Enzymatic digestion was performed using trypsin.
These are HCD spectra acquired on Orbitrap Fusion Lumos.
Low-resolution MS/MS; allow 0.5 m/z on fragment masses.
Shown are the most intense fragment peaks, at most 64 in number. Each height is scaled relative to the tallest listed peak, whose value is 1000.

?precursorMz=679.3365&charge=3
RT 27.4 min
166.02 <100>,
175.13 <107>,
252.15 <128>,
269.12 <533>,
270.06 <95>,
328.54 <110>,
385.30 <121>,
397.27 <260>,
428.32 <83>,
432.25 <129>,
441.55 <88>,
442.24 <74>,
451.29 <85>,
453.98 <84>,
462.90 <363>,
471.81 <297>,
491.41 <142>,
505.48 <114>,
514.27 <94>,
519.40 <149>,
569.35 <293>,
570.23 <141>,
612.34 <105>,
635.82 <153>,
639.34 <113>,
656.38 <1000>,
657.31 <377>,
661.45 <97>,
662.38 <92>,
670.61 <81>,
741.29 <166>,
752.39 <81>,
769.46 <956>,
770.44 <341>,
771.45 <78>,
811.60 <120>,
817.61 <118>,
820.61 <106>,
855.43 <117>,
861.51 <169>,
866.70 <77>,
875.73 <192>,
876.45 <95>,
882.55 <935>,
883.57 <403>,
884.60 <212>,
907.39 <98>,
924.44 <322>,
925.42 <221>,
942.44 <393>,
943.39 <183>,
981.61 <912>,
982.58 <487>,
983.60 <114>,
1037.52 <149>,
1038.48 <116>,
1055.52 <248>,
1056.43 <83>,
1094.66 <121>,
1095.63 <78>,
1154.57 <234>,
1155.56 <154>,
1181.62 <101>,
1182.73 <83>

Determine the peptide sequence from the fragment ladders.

The neutral mass is 2034.988 Da for the 3+ precursor at m/z 679.3365.

y ladder as read from the C-terminus, with water plus a proton (19.018) as the base:
y1 175.13: +156.11 = R
y3 432.25: +257.12 = a gap, perhaps A + W, or C(+57.02) + P, or E + K/Q, or R + T
y4 569.35: +137.10 = H
y5 656.38: +87.03 = S
y6 769.46: +113.08 = L/I
y7 882.55: +113.09 = L/I
y8 981.61: +99.06 = V
y9 1094.66: +113.05 = L/I
y10 1181.62: +86.96 = S
Step from the final y ion to the whole peptide (MH+): 854.37 = a gap that this step does not resolve

b ions: N-terminus first, starting mass one proton (1.007):
b2 269.12: +268.11 = a gap, perhaps H + M
b3 397.27: +128.15 = K/Q
b5 612.34: +215.07 = a gap, perhaps K/Q + S, or N + T
b6 741.29: +128.95 = E
b7 855.43: +114.14 = N
b8 942.44: +87.01 = S
b9 1055.52: +113.08 = L/I
b10 1154.57: +99.05 = V

Sequence with mass gaps: <gap 268.11>(K/Q)<gap 215.07>ENSLVLLSH<gap 257.12>R. Each L may be isoleucine.

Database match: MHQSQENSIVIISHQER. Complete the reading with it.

MH weighs 268.099, for the gap of 268.11.
SQ weighs 215.091, for the gap of 215.07.
QE weighs 257.101, for the gap of 257.12.
Calculated mass 2034.991 Da; observed 2034.988 Da.

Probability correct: 0.99
What each peak is:
y5	656.38
y6	769.46
y7	882.55
y8	981.61
b2	269.12
y8+i	982.58
y7+i	883.57
b8	942.44
y5+i	657.31
b8-H2O^2	462.90
y6+i	770.44
b8-H2O	924.44
b8^2	471.81
y4	569.35
b3	397.27
b9	1055.52
b10	1154.57
b8-H2O+i	925.42
b8+i	943.39
b6	741.29
b10+i	1155.56
b9-H2O^2	519.40
b9-H2O	1037.52
y8^2	491.41
y4+i	570.23
y3	432.25
y9	1094.66
y6^2	385.30
y14-H2O^2	811.60
b7	855.43
b9-H2O+i	1038.48
y5-NH3 or y11-H2O^2	639.34
y1	175.13
y14^2	820.61
b5	612.34
y10	1181.62
b7^2	428.32
y10+i	1182.73
b9+i	1056.43
y6-NH3	752.39
y9+i	1095.63
y7^2	442.24